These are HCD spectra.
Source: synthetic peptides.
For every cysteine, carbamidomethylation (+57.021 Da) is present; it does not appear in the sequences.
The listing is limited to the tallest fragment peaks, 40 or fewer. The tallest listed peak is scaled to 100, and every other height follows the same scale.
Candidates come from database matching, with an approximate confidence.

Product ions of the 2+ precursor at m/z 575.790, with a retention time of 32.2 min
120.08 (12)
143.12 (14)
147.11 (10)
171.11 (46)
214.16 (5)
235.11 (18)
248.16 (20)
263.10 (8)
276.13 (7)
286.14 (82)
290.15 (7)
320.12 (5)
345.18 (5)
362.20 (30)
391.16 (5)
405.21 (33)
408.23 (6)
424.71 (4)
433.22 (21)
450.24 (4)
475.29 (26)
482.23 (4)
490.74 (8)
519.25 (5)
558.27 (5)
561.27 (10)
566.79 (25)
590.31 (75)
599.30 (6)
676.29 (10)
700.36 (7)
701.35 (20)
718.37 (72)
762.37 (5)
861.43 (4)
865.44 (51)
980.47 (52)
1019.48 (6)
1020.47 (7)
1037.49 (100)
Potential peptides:
- LGDFQDLNTK - 0.99
Modified residues: none; Elemental formula: C50H79N13O18; Monoisotopic mass: 1149.5666 Da; Explained intensity: 88%
Peak annotations:
- 147.11: y1
- 248.16: y2
- 362.20: y3
- 475.29: y4
- 590.31: y5
- 718.37: y6
- 865.44: y7
- 980.47: y8
- 490.74: y8 2+
- 1037.49: y9
- 519.25: y9 2+
- 171.11: b2
- 286.14: b3
- 561.27: b5
- 676.29: b6
- 345.18: y3-NH3
- 700.36: y6-H2O
- 701.35: y6-NH3
- 424.71: y7-NH3 2+
- 482.23: y8-NH3 2+
- 1019.48: y9-H2O
- 1020.47: y9-NH3
- 143.12: a2
- 566.79: precursor-H2O 2+
- 235.11: DF-CO internal
- 263.10: DF internal
- 276.13: FQ internal
- 320.12: GDF internal
- 391.16: DFQ internal
- 120.08: Imm-F